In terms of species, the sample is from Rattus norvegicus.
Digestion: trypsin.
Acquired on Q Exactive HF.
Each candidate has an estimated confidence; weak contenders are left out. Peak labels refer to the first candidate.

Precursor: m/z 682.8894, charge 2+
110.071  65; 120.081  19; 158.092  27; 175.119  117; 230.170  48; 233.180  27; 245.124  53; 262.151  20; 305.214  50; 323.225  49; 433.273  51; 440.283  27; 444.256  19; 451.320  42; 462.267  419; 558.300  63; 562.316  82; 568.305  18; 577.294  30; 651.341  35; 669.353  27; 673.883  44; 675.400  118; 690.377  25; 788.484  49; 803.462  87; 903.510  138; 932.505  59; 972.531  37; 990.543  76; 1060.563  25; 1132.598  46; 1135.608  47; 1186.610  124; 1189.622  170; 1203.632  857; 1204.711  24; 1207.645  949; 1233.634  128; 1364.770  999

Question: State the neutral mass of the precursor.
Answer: 1363.764 Da [(m/z − 1.00728) × 2].

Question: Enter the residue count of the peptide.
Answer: Residue count: 9.

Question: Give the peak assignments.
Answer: 175.119 = y1+, 262.151 = y2+, 462.267 = y4+, 577.294 = y5+, 690.377 = y6+, 803.462 = y7+, 932.505 = y8+, 433.273 = b1+, 562.316 = b2+, 675.400 = b3+, 788.484 = b4+, 903.510 = b5+, 990.543 = b6+, 158.092 = y1-NH3+, 245.124 = y2-NH3+, 444.256 = y4-H2O+, 972.531 = b6-H2O+, 673.883 = p-H2O++, 1364.770 = p+, 305.214 = intact tag

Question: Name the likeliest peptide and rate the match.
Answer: [+304.2071]-QELIDSISR
P(correct): 0.99

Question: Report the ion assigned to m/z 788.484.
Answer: m/z: 788.484 | Ion: b4+ | Description: the first 4 residues (QELI), charge 1+

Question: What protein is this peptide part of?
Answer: Protein Shroom2 (Shroom2, Q7TP36), residues 1245 to 1253.

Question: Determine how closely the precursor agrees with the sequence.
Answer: Computed m/z 682.8889, giving +0.8 ppm error.